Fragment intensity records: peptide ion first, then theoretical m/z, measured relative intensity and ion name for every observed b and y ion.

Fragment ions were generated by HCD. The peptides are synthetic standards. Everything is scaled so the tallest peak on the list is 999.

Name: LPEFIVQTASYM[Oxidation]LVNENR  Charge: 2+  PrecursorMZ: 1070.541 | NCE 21
mass=532.25;height=999 y4
mass=1141.53;height=722 y9
mass=600.34;height=645 b5
mass=1441.67;height=630 y12
mass=699.41;height=569 b6
mass=1313.62;height=553 y11
mass=1540.74;height=538 y13
mass=827.47;height=507 b7
mass=1212.57;height=507 y10
mass=487.26;height=415 b4
mass=999.55;height=369 b9
mass=891.44;height=353 y7
mass=1054.50;height=323 y8
mass=928.51;height=292 b8
mass=744.40;height=246 y6
mass=1608.83;height=246 b14
mass=631.32;height=230 y5
mass=1014.00;height=215 y17(2+)
mass=289.16;height=200 y2
mass=418.20;height=169 y3
mass=175.12;height=138 y1
mass=1249.65;height=138 b11
mass=340.19;height=123 b3
mass=1396.68;height=123 b12
mass=1653.83;height=123 y14
mass=1086.58;height=108 b10
mass=965.47;height=77 y16(2+)
mass=1509.77;height=77 b13
mass=211.14;height=61 b2
mass=900.95;height=61 y15(2+)
mass=1800.89;height=46 y15
mass=1851.92;height=46 b16
mass=1965.96;height=46 b17
mass=1722.88;height=31 b15
mass=1929.94;height=31 y16

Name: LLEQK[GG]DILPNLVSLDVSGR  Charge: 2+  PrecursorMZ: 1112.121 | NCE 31
mass=1156.63;height=999 y11
mass=1269.72;height=290 y12
mass=733.38;height=200 y7
mass=1067.61;height=190 b8
mass=1497.83;height=150 y14
mass=954.53;height=130 b7
mass=841.44;height=110 b6
mass=1382.80;height=90 y13
mass=418.24;height=80 y4
mass=832.45;height=80 y8
mass=533.27;height=70 y5
mass=726.41;height=70 b5
mass=319.17;height=50 y3
mass=227.18;height=40 b2
mass=484.28;height=30 b4
mass=646.35;height=30 y6
mass=870.49;height=30 y15(2+)
mass=934.52;height=30 y16(2+)
mass=945.54;height=30 y9
mass=999.04;height=30 y17(2+)
mass=1059.58;height=30 y10
mass=1739.96;height=30 y15
mass=232.14;height=20 y2
mass=356.22;height=20 b3
mass=1055.58;height=20 y18(2+)
mass=1490.86;height=20 b12
mass=1391.79;height=10 b11

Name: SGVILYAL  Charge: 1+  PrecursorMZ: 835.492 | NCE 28
mass=357.21;height=999 b4
mass=470.30;height=669 b5
mass=244.13;height=549 b3
mass=633.36;height=310 b6
mass=704.40;height=190 b7
mass=366.20;height=100 y3
mass=479.29;height=80 y4
mass=203.14;height=60 y2
mass=592.37;height=30 y5

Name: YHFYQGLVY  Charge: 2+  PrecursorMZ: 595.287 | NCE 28
mass=909.43;height=999 b7
mass=182.08;height=569 y1
mass=796.34;height=559 b6
mass=1008.49;height=390 b8
mass=281.15;height=310 y2
mass=448.20;height=110 b3
mass=455.22;height=90 b7(2+)
mass=739.32;height=90 b5
mass=398.67;height=80 b6(2+)
mass=301.13;height=60 b2
mass=611.26;height=50 b4

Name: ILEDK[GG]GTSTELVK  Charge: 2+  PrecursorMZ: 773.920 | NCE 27
mass=834.46;height=999 y8
mass=1320.66;height=669 y11
mass=717.38;height=599 y12(2+)
mass=227.18;height=490 b2
mass=660.84;height=460 y11(2+)
mass=1191.62;height=420 y10
mass=1076.59;height=320 y9
mass=147.11;height=290 y1
mass=713.38;height=270 b5
mass=676.39;height=260 y6
mass=596.31;height=210 y10(2+)
mass=246.18;height=190 y2
mass=777.44;height=190 y7
mass=356.22;height=130 b3
mass=359.27;height=130 y3
mass=471.24;height=130 b4
mass=538.80;height=110 y9(2+)
mass=1188.57;height=100 b10
mass=1400.73;height=100 b12
mass=589.36;height=70 y5
mass=1433.75;height=70 y12
mass=651.33;height=50 b11(2+)
mass=770.40;height=50 b6
mass=871.45;height=50 b7
mass=1301.66;height=50 b11
mass=488.31;height=30 y4

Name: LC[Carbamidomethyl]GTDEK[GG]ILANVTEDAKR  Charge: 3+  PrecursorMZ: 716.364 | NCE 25
mass=937.48;height=999 y16(2+)
mass=719.37;height=529 y6
mass=274.12;height=280 b2
mass=932.48;height=260 y8
mass=1003.52;height=260 y9
mass=1017.50;height=250 y17(2+)
mass=1116.60;height=160 y10
mass=818.44;height=140 y7
mass=558.80;height=120 y10(2+)
mass=858.45;height=120 y14(2+)
mass=618.32;height=110 y5
mass=1031.48;height=110 b8
mass=908.97;height=90 y15(2+)
mass=466.74;height=80 y8(2+)
mass=665.33;height=80 b11(2+)
mass=918.40;height=80 b7
mass=175.12;height=70 y1
mass=736.41;height=60 y12(2+)
mass=800.94;height=60 y13(2+)
mass=489.28;height=50 y4
mass=615.35;height=50 y11(2+)
mass=714.86;height=50 b12(2+)
mass=360.19;height=40 y6(2+)
mass=516.24;height=40 b8(2+)
mass=547.22;height=40 b5
mass=1215.60;height=40 b10
mass=331.14;height=30 b3
mass=374.25;height=30 y3
mass=409.72;height=30 y7(2+)
mass=608.31;height=30 b10(2+)
mass=676.26;height=30 b6
mass=1144.57;height=30 b9
mass=1229.68;height=30 y11
mass=432.19;height=20 b4
mass=459.70;height=20 b7(2+)
mass=572.79;height=20 b9(2+)

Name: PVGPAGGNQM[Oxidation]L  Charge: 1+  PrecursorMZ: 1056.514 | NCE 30
mass=860.39;height=999 y9
mass=803.37;height=474 y8
mass=650.33;height=391 b8
mass=778.38;height=391 b9
mass=422.24;height=268 b5
mass=536.28;height=268 b7
mass=635.28;height=258 y6
mass=925.42;height=196 b10
mass=279.14;height=185 y2
mass=407.20;height=185 y3
mass=479.26;height=175 b6
mass=254.15;height=113 b3

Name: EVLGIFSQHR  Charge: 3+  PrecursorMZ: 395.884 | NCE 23
mass=422.72;height=999 y7(2+)
mass=479.27;height=579 y8(2+)
mass=337.67;height=390 y5(2+)
mass=674.34;height=200 y5
mass=394.21;height=140 y6(2+)
mass=527.27;height=140 y4
mass=229.12;height=50 b2
mass=440.24;height=40 y3
mass=312.18;height=30 y2
mass=175.12;height=20 y1
mass=264.14;height=20 y4(2+)
mass=528.80;height=20 y9(2+)
mass=844.44;height=20 y7

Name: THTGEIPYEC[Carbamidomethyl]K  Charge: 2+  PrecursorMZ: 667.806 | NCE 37
mass=239.11;height=999 b2
mass=696.30;height=749 y5
mass=307.14;height=500 y2
mass=526.23;height=150 b5
mass=436.19;height=130 y3
mass=340.16;height=120 b3
mass=639.31;height=120 b6
mass=147.11;height=100 y1
mass=599.25;height=90 y4
mass=1096.50;height=90 y9
mass=809.39;height=70 y6
mass=995.45;height=70 y8
mass=498.23;height=30 y8(2+)
mass=397.18;height=20 b4
mass=617.28;height=20 y10(2+)
mass=938.43;height=20 y7
mass=899.43;height=10 b8